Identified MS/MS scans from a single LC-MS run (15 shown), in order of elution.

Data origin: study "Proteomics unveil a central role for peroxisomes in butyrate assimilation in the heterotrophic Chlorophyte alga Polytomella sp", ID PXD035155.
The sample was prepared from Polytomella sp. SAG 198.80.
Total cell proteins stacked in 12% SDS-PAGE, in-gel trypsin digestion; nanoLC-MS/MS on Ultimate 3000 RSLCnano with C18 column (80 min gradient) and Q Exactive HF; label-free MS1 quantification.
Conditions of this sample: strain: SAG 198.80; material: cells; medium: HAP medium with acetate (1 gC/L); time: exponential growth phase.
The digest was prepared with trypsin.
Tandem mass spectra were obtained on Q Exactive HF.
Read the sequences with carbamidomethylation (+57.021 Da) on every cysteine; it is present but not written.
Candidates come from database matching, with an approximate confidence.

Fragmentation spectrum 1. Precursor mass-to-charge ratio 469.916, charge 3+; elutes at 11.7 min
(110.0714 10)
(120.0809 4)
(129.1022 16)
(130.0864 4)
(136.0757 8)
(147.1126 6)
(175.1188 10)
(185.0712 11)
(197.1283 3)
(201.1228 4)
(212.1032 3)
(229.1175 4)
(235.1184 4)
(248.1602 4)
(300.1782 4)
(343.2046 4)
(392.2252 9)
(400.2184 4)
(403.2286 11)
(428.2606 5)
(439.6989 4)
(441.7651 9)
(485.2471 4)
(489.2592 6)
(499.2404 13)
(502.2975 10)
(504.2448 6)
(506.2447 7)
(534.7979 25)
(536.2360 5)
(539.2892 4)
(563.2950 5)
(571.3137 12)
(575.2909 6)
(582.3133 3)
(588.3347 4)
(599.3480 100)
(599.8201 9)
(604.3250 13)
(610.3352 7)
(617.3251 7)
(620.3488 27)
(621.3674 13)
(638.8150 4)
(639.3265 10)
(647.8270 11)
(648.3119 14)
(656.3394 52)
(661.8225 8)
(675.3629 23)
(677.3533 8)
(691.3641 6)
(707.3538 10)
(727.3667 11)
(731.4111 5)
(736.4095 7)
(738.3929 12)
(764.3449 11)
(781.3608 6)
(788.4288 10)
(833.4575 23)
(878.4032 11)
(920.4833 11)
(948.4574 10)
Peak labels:
y5 599.35
y7 833.46
y3 403.23
y8 920.48
y4 502.30
imm H 110.07
y1 175.12
y6 736.41
b11++ 617.33
b5 575.29
y5++ 300.18
Call: KVEMSPHPVLDR
Posterior probability: 0.99

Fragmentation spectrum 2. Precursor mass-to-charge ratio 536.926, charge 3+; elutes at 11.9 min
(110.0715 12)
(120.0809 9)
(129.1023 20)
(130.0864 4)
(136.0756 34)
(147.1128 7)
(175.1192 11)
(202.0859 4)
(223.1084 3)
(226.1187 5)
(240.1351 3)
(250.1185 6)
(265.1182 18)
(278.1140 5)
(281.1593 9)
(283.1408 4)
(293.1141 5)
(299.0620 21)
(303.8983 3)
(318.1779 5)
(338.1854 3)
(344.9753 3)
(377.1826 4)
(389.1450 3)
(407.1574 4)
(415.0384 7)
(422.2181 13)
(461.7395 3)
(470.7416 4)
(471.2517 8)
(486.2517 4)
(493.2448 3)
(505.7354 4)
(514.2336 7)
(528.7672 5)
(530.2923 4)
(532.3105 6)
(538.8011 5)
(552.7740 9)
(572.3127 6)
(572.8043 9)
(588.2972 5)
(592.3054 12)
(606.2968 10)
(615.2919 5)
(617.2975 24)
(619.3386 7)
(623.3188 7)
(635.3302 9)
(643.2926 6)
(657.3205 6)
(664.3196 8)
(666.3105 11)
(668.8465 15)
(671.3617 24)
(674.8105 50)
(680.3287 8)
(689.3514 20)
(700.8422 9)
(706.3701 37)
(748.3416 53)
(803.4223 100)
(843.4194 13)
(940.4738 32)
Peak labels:
y8 803.42
b12++ 674.81
y7 706.37
imm Y 136.08
y9 940.47
y7-NH3 689.35
y1-H2O 129.10
a2 265.12
imm H 110.07
b12-NH3++ 666.31
y6 619.34
y1 147.11
internal NY-CO 250.12
y5 532.31
y3 318.18
internal NY 278.11
b2 293.11
y1-NH3 130.09
internal NYV 377.18
internal PSSTI 486.25
b3 407.16
y9++ 470.74
y9-H2O++ 461.74
b3-H2O 389.15
Call: YENYVHPSSTIGNK
Posterior probability: 0.99

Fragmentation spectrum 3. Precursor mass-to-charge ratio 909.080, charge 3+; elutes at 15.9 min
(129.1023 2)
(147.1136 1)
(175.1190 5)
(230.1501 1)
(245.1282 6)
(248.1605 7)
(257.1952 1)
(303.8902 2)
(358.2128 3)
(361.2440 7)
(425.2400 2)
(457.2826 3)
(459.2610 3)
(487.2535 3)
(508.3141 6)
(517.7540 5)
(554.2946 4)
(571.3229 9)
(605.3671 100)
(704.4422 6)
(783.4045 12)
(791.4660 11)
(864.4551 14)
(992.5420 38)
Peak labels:
y5 605.37
y9 992.54
b7 783.40
y7 791.47
b5 571.32
y2 248.16
y3 361.24
internal PF 245.13
y6 704.44
y4 508.31
y10++ 554.29
internal PFI 358.21
internal PFIT 459.26
b4 457.28
b2++ 129.10
y1 147.11
y2-H2O 230.15
b2 257.20
Call: KKAENPDSM[Oxidation]QEDDNDSNSVPFITK
Posterior probability: 0.99

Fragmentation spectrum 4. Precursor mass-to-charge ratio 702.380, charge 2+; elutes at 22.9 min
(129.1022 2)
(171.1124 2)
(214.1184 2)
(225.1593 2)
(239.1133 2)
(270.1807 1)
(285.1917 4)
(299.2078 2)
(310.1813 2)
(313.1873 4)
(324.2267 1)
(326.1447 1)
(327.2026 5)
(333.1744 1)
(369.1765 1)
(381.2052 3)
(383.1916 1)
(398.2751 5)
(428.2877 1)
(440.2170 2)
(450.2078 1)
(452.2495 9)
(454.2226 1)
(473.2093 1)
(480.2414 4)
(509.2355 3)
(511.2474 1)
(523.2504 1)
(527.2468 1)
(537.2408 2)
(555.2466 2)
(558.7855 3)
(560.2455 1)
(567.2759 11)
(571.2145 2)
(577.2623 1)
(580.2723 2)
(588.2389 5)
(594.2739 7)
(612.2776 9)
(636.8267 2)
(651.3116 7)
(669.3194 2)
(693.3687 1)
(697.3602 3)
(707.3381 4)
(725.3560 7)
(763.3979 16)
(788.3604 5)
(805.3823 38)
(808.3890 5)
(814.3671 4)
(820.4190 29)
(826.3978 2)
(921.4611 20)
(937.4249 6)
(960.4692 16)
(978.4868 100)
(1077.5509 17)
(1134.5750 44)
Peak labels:
y10 978.49
y12 1134.58
y8 820.42
y9 921.46
y11 1077.55
y7 763.40
y10-H2O 960.47
y5 567.28
y4 452.25
b4 327.20
internal GVGV 313.19
y12-H2O++ 558.79
a4 299.21
y1-H2O 129.10
internal GVG 214.12
b2 171.11
y14-H2O++ 636.83
internal GPVD 369.18
prec-H2O++ 693.37
internal PVDA 383.19
b3 270.18
Call: IGVGVGTGPVDAAYK
Posterior probability: 0.99
Likely also present: THASASGLTENLDPNNFDAK/3 at m/z 701.33, with b2 239.11, y3 333.17, y4 480.24, b6 555.25, b8 725.36, y7 805.38, b9 826.40

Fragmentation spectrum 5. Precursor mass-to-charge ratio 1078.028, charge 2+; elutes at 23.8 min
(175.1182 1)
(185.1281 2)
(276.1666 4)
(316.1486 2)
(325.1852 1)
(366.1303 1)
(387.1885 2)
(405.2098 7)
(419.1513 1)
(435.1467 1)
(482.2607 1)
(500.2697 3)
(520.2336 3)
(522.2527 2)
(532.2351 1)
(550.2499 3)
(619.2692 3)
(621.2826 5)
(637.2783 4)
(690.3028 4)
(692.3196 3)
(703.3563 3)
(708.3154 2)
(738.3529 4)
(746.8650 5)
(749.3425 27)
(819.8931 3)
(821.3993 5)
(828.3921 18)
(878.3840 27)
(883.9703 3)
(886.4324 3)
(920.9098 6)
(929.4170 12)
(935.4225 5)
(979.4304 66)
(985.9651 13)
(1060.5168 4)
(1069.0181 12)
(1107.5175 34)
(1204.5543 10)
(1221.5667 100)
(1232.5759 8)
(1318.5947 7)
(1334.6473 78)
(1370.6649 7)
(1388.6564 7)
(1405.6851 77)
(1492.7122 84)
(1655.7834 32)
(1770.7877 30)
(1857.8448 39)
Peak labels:
y11 1221.57
y14 1492.71
y12 1334.65
y13 1405.69
y9 979.43
y17 1857.84
y10 1107.52
y15 1655.78
y16 1770.79
y8 878.38
y7 749.34
y15++ 828.39
y18++ 985.97
y17++ 929.42
prec-H2O++ 1069.02
y11-NH3 1204.55
y3 405.21
y13-NH3 1388.66
y17-NH3++ 920.91
y5 621.28
b8 821.40
y14++ 746.87
y2 276.17
y14-NH3++ 738.35
y13++ 703.36
b5 500.27
y15-NH3++ 819.89
y6 692.32
y4 520.23
b2 185.13
internal ALSD 387.19
internal LSD 316.15
b5-H2O 482.26
y1 175.12
internal SDY 366.13
Call: LALSDYSALNKTEGATDETR
Posterior probability: 0.99

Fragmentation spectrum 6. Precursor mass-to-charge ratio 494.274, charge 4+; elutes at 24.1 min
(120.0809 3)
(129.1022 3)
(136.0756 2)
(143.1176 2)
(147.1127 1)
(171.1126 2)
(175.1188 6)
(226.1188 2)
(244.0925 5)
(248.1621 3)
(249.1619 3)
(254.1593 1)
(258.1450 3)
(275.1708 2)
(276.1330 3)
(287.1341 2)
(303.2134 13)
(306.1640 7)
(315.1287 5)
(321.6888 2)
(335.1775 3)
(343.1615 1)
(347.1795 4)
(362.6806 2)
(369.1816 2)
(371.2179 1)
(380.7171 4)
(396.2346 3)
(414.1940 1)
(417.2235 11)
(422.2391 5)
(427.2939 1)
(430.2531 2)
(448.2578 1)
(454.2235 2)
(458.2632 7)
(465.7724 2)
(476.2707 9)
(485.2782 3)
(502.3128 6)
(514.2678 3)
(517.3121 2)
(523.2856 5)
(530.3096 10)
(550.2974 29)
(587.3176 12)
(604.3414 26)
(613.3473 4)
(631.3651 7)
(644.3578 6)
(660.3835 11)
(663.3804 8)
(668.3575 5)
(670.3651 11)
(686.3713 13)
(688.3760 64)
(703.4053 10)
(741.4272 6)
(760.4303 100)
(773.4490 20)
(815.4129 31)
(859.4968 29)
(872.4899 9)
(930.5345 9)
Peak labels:
y7 760.43
b6 688.38
y8 859.50
y5 604.34
y2 303.21
y12++ 587.32
a6 660.38
b6-H2O 670.37
b3 417.22
y6 703.41
b4 530.31
y9 930.53
y1 175.12
a4 502.31
internal GAD 244.09
internal GADA 315.13
y10++ 523.29
b5-H2O 613.35
y7++ 380.72
b10-NH3++ 514.27
y9++ 465.77
y4 517.31
y8++ 430.25
imm Y 136.08
internal GL-CO 143.12
internal GL 171.11
internal DAVG 343.16
b2 254.16
Call: RPYLTGLGADAVGVSVDKR
Posterior probability: 0.99
Likely also present: KLLTDDEIGAFQK/3 at m/z 493.27, with y1 147.11, y2 275.17, y3 422.24, y5 550.30, y6 663.38, b6 686.37, b7 815.41

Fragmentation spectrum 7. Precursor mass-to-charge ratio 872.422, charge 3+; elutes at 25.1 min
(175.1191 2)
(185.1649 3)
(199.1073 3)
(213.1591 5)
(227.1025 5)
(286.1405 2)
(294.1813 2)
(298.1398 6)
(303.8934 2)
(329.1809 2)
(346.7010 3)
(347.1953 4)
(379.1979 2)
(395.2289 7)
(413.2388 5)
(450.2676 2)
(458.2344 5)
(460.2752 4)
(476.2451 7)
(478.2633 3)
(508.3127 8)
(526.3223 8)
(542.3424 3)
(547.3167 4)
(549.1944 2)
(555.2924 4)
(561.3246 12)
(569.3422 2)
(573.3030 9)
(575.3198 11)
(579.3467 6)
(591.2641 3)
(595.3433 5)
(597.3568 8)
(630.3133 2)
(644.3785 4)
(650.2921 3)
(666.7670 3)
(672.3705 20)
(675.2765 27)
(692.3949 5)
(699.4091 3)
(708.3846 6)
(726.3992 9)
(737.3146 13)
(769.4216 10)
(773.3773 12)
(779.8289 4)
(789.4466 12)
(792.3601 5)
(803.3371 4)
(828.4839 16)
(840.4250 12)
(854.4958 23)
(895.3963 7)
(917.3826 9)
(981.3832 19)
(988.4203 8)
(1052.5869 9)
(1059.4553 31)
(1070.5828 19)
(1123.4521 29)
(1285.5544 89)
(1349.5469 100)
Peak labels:
y12 1349.55
y12-CH4SO 1285.55
y10-CH4SO 1059.46
y10 1123.45
y12++ 675.28
b11 1070.58
y8 981.38
b8 789.45
internal PPPSPV 575.32
internal PPPPPS 573.30
y8-CH4SO 917.38
y9-CH4SO 988.42
internal PPPPS 476.25
internal PEA 298.14
b6 595.34
b7 692.39
b2 213.16
y3 347.20
y7-CH4SO 803.34
a2 185.16
internal PPSPV 478.26
y5 591.26
y12-NH3++ 666.77
internal PVP 294.18
internal PPPS 379.20
internal VEG 286.14
y3-H2O 329.18
Call: VIVEGPPPPPSPVPEAANEM[Oxidation]DEEAK
Posterior probability: 0.90

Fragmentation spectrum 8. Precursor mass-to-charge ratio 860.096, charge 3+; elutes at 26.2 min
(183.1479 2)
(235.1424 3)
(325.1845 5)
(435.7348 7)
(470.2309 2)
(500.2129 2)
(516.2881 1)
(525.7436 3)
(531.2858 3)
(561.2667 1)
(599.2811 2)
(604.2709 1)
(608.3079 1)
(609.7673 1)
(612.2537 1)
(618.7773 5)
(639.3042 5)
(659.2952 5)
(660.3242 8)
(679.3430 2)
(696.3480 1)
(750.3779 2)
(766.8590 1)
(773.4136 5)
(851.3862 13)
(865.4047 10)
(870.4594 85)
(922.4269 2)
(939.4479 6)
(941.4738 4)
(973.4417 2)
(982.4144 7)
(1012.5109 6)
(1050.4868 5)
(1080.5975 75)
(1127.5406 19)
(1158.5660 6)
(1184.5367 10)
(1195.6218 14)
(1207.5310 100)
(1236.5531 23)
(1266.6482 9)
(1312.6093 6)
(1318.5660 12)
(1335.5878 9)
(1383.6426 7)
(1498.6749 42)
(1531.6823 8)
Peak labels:
b8 870.46
y9 1080.60
b15 1498.67
b11 1127.54
y10 1195.62
b12 1184.54
y11 1266.65
y5 660.32
b14 1383.64
y7++ 435.73
b10 1012.51
b13 1312.61
y22++ 1158.57
y6 773.41
b9 941.47
y4 531.29
a2 235.14
internal PLEEQV 696.35
internal PRPGAE 608.31
b4 516.29
Call: YVPRPGAEAADGQADPIPLEEQVR
Posterior probability: 0.99

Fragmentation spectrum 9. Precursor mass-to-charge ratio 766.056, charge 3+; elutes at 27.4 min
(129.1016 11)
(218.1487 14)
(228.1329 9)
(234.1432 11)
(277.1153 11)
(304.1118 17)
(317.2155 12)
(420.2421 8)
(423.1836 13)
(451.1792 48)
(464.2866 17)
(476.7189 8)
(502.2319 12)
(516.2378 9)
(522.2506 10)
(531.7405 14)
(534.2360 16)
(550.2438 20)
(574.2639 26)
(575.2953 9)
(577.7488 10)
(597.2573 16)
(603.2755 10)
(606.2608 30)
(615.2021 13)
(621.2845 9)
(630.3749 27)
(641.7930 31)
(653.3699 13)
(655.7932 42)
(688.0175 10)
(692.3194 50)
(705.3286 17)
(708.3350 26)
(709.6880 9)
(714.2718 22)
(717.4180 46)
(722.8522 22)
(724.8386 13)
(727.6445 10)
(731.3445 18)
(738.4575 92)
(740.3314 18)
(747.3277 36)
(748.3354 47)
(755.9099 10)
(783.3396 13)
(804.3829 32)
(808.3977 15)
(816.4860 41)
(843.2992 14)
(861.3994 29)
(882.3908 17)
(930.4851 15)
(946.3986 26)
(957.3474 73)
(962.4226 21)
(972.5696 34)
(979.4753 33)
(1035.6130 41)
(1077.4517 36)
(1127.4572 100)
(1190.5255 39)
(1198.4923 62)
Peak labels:
y7 717.42
y8 816.49
y10 972.57
y6 630.37
b5 464.29
y2 234.14
y1-H2O 129.10
y4 420.24
Call: GIPPVM[Oxidation]GGHLM[Oxidation]DSGVVSPISVSK
Posterior probability: 0.90

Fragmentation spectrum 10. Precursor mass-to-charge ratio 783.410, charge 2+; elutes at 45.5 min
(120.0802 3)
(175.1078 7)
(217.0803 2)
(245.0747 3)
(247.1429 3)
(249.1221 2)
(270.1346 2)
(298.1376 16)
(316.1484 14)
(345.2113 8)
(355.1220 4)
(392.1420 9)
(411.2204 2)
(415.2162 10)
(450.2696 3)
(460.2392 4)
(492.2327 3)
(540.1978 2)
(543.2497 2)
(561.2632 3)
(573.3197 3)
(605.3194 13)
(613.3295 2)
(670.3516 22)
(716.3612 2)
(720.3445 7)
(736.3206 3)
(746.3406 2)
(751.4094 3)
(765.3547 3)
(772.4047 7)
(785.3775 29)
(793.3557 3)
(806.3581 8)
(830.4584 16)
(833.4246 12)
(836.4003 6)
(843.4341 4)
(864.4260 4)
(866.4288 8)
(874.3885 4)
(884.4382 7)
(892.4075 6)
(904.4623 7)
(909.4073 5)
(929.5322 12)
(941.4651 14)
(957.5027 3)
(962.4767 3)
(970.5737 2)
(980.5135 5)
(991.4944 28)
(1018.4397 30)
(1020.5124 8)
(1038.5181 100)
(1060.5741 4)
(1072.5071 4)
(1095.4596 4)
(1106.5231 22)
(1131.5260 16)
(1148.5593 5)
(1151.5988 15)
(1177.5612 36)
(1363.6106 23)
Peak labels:
y10 1038.52
y7 785.38
y6 670.35
b3-H2O 298.14
y11 1151.60
b3 316.15
y9 941.47
b4 415.22
y8-H2O 866.43
y10-H2O 1020.51
y8 884.44
y4 450.27
imm F 120.08
y5 613.33
b2 217.08
Call: DTVVLPGVDGYFGVK
Posterior probability: 0.99
Likely also present: FEDLMVSGIIDPTK/2 at m/z 782.90, with y3 345.21, b3 392.14, y4 460.24, y5 573.32, y8 830.46

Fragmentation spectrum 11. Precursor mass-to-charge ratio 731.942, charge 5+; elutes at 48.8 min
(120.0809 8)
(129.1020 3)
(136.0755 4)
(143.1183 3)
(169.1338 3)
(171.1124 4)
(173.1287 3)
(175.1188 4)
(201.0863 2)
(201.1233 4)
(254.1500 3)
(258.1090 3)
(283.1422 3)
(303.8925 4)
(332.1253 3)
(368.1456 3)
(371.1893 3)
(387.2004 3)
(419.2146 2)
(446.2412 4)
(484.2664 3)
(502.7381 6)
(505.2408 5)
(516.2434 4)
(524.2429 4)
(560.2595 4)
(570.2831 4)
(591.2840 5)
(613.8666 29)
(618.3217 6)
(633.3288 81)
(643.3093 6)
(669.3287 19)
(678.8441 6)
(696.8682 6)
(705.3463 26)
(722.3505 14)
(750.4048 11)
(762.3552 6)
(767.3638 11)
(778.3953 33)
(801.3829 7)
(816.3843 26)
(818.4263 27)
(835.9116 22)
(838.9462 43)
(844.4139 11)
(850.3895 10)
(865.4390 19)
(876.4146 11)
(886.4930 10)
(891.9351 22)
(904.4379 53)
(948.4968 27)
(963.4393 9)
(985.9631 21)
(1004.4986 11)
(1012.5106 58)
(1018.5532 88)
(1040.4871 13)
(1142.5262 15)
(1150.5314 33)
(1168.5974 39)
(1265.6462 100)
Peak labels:
y16++ 904.44
y20++ 1150.53
y14++ 778.40
y7 818.43
y21+++ 816.38
y15++ 835.91
y17++ 985.96
y20+++ 767.36
imm F 120.08
y7-NH3 801.38
y1 175.12
b2 171.11
imm Y 136.08
y3 446.24
b4 371.19
internal AEG 258.11
a2 143.12
Call: VAAEGLADSFM[Oxidation]TFNTNYHDTGLFGVYGVTDRDR
Posterior probability: 0.90

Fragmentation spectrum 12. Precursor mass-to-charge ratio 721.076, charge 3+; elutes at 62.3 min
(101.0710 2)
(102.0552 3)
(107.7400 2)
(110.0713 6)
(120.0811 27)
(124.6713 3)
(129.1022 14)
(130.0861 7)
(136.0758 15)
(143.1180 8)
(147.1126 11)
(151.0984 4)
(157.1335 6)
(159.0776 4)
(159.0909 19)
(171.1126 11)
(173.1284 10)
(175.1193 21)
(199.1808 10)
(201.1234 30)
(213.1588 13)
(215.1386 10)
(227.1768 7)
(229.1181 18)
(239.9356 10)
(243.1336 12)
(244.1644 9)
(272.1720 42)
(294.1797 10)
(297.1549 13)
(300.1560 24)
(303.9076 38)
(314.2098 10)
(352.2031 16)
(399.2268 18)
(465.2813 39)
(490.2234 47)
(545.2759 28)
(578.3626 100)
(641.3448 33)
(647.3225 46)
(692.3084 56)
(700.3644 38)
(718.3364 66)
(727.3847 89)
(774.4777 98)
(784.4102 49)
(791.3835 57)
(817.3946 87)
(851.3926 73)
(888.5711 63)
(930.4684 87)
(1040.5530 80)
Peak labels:
b5 578.36
b7 774.48
y8-CH4SO 727.38
y8 791.38
y7 692.31
b4 465.28
y6 545.28
y1 175.12
b3 352.20
b2 215.14
imm H 110.07
imm E 102.06
imm Q 101.07
Call: TLHLLPVLQELLVM[Oxidation]NAAGGR
Posterior probability: 0.90

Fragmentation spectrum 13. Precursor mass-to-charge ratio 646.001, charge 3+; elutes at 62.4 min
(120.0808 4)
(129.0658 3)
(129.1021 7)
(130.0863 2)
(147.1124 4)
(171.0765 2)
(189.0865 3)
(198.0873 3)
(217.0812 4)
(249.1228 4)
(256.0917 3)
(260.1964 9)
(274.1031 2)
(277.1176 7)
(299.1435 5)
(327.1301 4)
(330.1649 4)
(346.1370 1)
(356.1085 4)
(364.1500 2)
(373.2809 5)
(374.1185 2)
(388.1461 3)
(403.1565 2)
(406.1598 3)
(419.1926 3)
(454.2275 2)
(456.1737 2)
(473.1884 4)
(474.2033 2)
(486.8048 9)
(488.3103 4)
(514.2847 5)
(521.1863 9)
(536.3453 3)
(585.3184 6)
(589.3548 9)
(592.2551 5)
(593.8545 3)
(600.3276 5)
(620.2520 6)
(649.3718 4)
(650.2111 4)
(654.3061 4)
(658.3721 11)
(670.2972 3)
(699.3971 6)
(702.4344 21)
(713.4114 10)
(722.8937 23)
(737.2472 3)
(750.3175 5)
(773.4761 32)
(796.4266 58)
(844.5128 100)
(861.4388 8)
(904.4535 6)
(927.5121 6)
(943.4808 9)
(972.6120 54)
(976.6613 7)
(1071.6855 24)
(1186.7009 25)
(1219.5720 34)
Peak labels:
y8 844.51
y14++ 796.43
y9 972.61
y7 773.48
y11 1186.70
y10 1071.69
y13++ 722.89
y6 702.43
y12++ 658.37
y2 260.20
y5 589.35
internal FEED 521.19
y9++ 486.80
y1-H2O 129.10
internal EF 277.12
y16++ 904.45
y3 373.28
y1 147.11
b4-H2O 327.13
y4 488.31
internal LTD 330.16
y12-H2O++ 649.37
imm F 120.08
internal EF-CO 249.12
internal SE 217.08
internal EED-H2O 356.11
internal EEDV 473.19
internal GSE-H2O 256.09
internal EFE 406.16
internal SE-CO 189.09
y11++ 593.85
y10++ 536.35
b2 129.07
b3-H2O 198.09
internal EED 374.12
internal SEF 364.15
internal GSE 274.10
y1-NH3 130.09
b5-H2O 474.20
internal SEF-H2O 346.14
Call: AGSEFEEDVKAALTDILK
Posterior probability: 0.99

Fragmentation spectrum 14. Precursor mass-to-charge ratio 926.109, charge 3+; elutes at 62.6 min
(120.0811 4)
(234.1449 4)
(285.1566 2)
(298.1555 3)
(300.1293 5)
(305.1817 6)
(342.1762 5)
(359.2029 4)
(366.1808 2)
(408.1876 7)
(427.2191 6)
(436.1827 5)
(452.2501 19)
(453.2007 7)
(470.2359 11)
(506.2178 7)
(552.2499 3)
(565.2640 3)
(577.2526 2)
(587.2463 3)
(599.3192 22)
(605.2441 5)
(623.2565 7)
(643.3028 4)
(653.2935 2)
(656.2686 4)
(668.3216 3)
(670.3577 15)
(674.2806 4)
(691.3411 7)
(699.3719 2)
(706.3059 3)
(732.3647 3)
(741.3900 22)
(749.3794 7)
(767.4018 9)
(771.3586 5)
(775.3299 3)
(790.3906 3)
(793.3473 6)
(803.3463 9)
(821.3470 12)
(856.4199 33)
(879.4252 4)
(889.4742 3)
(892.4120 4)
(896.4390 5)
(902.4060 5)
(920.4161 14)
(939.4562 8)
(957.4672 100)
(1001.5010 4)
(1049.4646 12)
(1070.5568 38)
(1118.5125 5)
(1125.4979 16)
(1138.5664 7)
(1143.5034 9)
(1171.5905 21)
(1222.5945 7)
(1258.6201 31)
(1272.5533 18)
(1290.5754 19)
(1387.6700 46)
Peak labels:
y9 957.47
y13 1387.67
y10 1070.56
y8 856.42
y12 1258.62
y7 741.39
y5 599.32
y11 1171.59
y4 452.25
b12 1290.58
b12-H2O 1272.55
b11-H2O 1125.50
y6 670.36
b5 470.24
b8 767.40
b11 1143.50
y9-H2O 939.46
internal PTVE 427.22
y3 305.18
internal NGQ 300.13
b9 896.44
b4 342.18
y2 234.14
internal PTVECS 674.28
imm F 120.08
b9-NH3 879.43
internal PTVEC 587.25
internal AFF 366.18
b3 285.16
Call: GLNGQPTVECSFVESTLTDAAFFASK
Posterior probability: 0.99

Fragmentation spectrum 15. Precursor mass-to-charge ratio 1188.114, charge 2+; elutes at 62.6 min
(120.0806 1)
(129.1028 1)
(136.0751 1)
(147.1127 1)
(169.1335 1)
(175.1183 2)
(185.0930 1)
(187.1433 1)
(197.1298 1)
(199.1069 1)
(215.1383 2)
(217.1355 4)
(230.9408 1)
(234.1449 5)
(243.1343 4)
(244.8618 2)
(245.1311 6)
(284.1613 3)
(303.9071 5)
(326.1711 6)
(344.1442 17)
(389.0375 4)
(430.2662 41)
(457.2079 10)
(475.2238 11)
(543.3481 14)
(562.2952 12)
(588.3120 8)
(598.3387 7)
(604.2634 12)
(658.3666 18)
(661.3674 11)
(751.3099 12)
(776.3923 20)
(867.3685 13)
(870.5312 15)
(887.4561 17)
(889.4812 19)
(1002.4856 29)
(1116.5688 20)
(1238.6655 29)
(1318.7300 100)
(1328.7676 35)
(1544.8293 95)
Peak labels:
y12 1318.73
y14 1544.83
y4 430.27
y6 658.37
y8 870.53
y5 543.35
b4 475.22
internal PFGFIV 661.37
b4-H2O 457.21
b5 588.31
internal DLP 326.17
b2 245.13
y2 234.14
a2 217.14
internal LE 243.13
internal PVS 284.16
internal TL 215.14
internal PV 197.13
internal PV-CO 169.13
y1 147.11
y1-H2O 129.10
internal TL-CO 187.14
imm F 120.08
Call: IMETLENPEPFGFIVDLPVSK
Posterior probability: 0.99